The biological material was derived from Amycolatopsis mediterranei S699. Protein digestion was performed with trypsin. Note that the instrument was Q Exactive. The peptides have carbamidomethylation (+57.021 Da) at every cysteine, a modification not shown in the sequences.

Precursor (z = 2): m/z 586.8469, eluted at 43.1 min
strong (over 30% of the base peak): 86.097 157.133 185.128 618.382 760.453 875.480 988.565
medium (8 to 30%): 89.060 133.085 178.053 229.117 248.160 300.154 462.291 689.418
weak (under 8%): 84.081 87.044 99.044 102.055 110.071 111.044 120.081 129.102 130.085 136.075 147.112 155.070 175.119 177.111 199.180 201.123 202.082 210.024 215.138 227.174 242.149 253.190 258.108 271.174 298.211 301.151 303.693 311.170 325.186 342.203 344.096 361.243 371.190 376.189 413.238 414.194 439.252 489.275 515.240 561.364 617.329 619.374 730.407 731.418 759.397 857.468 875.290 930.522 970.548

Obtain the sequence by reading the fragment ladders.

Precursor m/z = 586.8469, charge = 2+, neutral mass = 1171.679 Da.

Beginning at water plus a proton (19.018), read the y ions from the C-terminus:
y1 147.112: +128.094 = K
y2 248.160: +101.048 = T
y3 361.243: +113.083 = L/I
y4 462.291: +101.048 = T
y5 561.364: +99.073 = V
y6 618.382: +57.018 = G
y7 689.418: +71.036 = A
y8 760.453: +71.035 = A
y9 875.480: +115.027 = D
y10 988.565: +113.085 = L/I
The whole peptide (MH+) lies 184.12 above the last y ion, matching a gap consistent with A + L/I

b ladder from the N-terminus, baseline proton = 1.007:
b2 185.128: +184.121 = a gap consistent with A + L/I
b3 298.211: +113.083 = L/I
b4 413.238: +115.027 = D

Sequence with mass gaps: (184.121 Da)LDAAGVTLTK. L = Leu or Ile.

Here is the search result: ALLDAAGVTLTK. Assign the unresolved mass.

- AL: calculated 184.121, observed 184.121
Total: 1171.681 Da calculated, 1171.679 Da from the precursor.

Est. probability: 99%
Assigned peaks:
imm K-17 84.08
imm L/I 86.10
y1-18 129.10
y1-17 130.09
y1 147.11
a2 157.13
b2 185.13
int. LL-28 199.18
int. VT 201.12
int. TL 215.14
int. LL 227.17
int. LD 229.12
y2 248.16
int. DAA 258.11
b3 298.21
int. LDA 300.15
int. LLD 342.20
y3 361.24
int. LDAA 371.19
b4 413.24
y4 462.29
y5 561.36
y6 618.38
y7 689.42
y8 760.45
y9-18 857.47
y9 875.48
y10-18 970.55
y10 988.57